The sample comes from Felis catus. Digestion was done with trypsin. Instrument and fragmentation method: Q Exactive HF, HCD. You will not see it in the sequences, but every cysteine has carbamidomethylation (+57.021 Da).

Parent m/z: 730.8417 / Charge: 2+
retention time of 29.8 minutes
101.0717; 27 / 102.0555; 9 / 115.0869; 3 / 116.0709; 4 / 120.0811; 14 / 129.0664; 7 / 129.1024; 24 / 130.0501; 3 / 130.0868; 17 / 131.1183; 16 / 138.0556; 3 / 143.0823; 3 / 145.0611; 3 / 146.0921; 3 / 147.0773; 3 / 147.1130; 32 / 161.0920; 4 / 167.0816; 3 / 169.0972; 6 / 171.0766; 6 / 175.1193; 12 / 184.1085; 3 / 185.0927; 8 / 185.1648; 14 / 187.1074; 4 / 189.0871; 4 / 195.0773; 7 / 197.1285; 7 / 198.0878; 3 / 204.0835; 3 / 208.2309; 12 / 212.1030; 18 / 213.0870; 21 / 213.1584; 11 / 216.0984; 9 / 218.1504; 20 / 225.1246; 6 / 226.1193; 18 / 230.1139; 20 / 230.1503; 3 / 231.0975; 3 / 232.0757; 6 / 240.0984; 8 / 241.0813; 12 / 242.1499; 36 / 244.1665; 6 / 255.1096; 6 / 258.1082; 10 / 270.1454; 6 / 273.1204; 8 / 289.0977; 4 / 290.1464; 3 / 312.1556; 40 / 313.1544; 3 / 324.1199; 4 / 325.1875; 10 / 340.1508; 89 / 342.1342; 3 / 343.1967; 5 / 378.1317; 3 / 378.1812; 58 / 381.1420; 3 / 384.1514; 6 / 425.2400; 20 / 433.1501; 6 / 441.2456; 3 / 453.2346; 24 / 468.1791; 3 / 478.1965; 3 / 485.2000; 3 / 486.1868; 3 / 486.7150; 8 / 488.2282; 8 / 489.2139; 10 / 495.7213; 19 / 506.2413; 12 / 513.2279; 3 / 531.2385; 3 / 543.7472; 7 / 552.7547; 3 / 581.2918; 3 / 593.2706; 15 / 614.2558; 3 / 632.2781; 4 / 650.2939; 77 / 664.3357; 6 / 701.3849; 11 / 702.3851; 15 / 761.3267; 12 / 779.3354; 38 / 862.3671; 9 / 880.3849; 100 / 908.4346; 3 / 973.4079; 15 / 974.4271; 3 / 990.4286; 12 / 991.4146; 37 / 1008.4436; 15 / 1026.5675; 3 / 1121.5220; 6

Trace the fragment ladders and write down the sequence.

The neutral mass is 1459.669 Da for the 2+ precursor at m/z 730.8417.

The y ladder begins at 19.018 (water plus a proton) and is read from the C-terminus:
y1 147.1130: +128.0952 = K
y2 218.1504: +71.0374 = A
y3 378.1812: +160.0308 = C(+57.02)
y4 506.2413: +128.0601 = Q
y5 593.2706: +87.0293 = S
y6 650.2939: +57.0233 = G
y7 779.3354: +129.0415 = E
y8 880.3849: +101.0495 = T
y9 1008.4436: +128.0587 = Q
y10 1121.5220: +113.0784 = L/I
Delta (MH+ - last y): 339.15 = unidentified residues

b ions read from the N-terminal end; the starting point is a proton (1.007):
b(n) 241.0813: +240.0740 = unidentified residues
b(n) 340.1508: +99.0695 = V
b(n) 453.2346: +113.0838 = L/I
b(n) 581.2918: +128.0572 = Q

Together the steps give (240.0740 Da)VLQTEGSQCAK, with each open stretch written as its mass. Read L as L or I.

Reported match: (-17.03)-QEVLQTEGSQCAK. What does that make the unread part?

The gap of 240.0740 is (-17.03)-QE, calculated 240.075.
Calculated mass 1459.661 Da; observed 1459.669 Da.

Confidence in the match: 0.99
Peaks accounted for: y1 +K = 147.1130; y2 +A = 218.1504; y3 +C = 378.1812; y4 +Q = 506.2413; y5 +S = 593.2706; y6 +G = 650.2939; y7 +E = 779.3354; y8 +T = 880.3849; y9 +Q = 1008.4436; y10 +L = 1121.5220; b2 +(-17.03)-QE = 241.0813; b3 +V = 340.1508; b4 +L = 453.2346; b5 +Q = 581.2918; y1-H2O = 129.1024; y1-NH3 = 130.0868; y4-H2O = 488.2282; y4-NH3 = 489.2139; y6-H2O = 632.2781; y7-H2O = 761.3267; y8-H2O = 862.3671; y9-H2O = 990.4286; y9-NH3 = 991.4146; y9-H2O++ = 495.7213; y10-NH3++ = 552.7547; b6-H2O = 664.3357; a2 = 213.0870; a3 = 312.1556; a4 = 425.2400; GS internal = 145.0611; VL-CO internal = 185.1648; SQ-H2O internal = 198.0878; QT-H2O internal = 212.1030; VL internal = 213.1584; SQ internal = 216.0984; QT internal = 230.1139; TE internal = 231.0975; CA internal = 232.0757; LQ internal = 242.1499; GSQ-H2O internal = 255.1096; GSQ internal = 273.1204; QC internal = 289.0977; LQT-H2O internal = 325.1875; LQT internal = 343.1967; GSQC internal = 433.1501; Imm-Q = 101.0717; Imm-E = 102.0555